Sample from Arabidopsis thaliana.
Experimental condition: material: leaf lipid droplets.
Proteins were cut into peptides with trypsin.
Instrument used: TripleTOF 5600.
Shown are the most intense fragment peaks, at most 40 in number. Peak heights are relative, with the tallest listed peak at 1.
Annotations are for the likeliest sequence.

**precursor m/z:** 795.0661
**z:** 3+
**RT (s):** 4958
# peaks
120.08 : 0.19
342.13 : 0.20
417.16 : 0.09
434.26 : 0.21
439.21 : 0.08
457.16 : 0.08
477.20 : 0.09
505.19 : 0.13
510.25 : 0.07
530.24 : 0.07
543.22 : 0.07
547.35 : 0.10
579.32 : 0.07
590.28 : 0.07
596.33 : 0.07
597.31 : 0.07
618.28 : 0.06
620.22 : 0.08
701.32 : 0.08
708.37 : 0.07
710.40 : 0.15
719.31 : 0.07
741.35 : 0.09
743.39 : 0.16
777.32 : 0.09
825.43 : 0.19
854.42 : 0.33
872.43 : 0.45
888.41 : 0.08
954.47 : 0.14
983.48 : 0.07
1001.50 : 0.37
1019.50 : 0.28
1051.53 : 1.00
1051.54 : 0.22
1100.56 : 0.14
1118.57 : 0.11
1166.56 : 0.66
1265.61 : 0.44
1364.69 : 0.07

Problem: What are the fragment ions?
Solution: 434.26 [y4] | 547.35 [y5] | 710.40 [y6] | 825.43 [y7] | 954.47 [y8] | 1051.53 [y9] | 1166.56 [y10] | 1265.61 [y11] | 1364.69 [y12] | 743.39 [b7] | 872.43 [b8] | 1019.50 [b9] | 1118.57 [b10] | 596.33 [b6-H2O] | 854.42 [b8-H2O] | 1001.50 [b9-H2O] | 1100.56 [b10-H2O] | 342.13 [int DPE] | 417.16 [int GTEE] | 505.19 [int PEDY] | 120.08 [immonium F]

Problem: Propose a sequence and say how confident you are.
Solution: QTLLGTEEFVVDPEDYITSVK (prob. 0.99)

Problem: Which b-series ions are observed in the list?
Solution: b7, b8, b9 and b10.